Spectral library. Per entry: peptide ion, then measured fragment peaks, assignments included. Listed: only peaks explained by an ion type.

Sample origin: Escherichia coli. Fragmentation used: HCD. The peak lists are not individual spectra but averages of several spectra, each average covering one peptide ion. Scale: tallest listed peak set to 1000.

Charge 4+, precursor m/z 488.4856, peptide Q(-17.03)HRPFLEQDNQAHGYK
136.076 [344] Imm-Y
147.113 [1000] y1
203.102 [95] b3(2+)
235.119 [198] y6(3+)
249.098 [111] b2
266.125 [67] internal AHG
325.164 [82] b5(2+)
367.198 [218] y3
381.708 [82] b6(2+)
405.199 [196] b3
504.257 [181] y4
522.232 [73] y9-17(2+)
575.294 [169] y5
621.326 [150] a5
649.320 [352] b5
703.355 [55] y6
734.413 [69] a6
762.404 [153] b6
891.449 [74] b7
Certainty: 0.99

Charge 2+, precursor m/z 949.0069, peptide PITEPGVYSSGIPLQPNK
136.076 [83] Imm-Y
147.113 [83] y1
155.082 [80] internal PG
183.149 [725] a2
212.103 [132] internal PN
215.139 [58] internal IT
226.119 [86] internal QP
231.098 [128] internal TE
244.129 [54] y2-17
254.150 [132] internal PGV
261.156 [155] y2
268.165 [59] internal GIP
294.181 [202] b3-18
312.192 [397] b3
328.150 [39] internal TEP
340.200 [91] y3-18
341.181 [81] y3-17
344.181 [44] internal ITE
358.208 [922] y3
413.240 [142] a4
417.213 [78] internal PGVY
423.224 [274] b4-18
441.234 [543] b4
468.257 [66] y4-18
469.241 [123] y4-17
486.269 [60] y4
504.247 [38] internal PGVYS
550.298 [83] internal PLQPN
595.310 [46] b6
666.383 [53] a7
679.379 [68] y6-17
694.379 [108] b7
696.404 [1000] y6
728.893 [171] y14(2+)
857.441 [55] b8
866.510 [78] y8
944.478 [48] b9
953.542 [95] y9
1040.574 [181] y10
1088.527 [62] b11
1183.600 [38] b12-18
1203.636 [288] y11
1359.729 [70] y13
1439.755 [40] y14-17
1456.780 [714] y14
1585.822 [54] y15
1686.871 [98] y16
Certainty: 0.99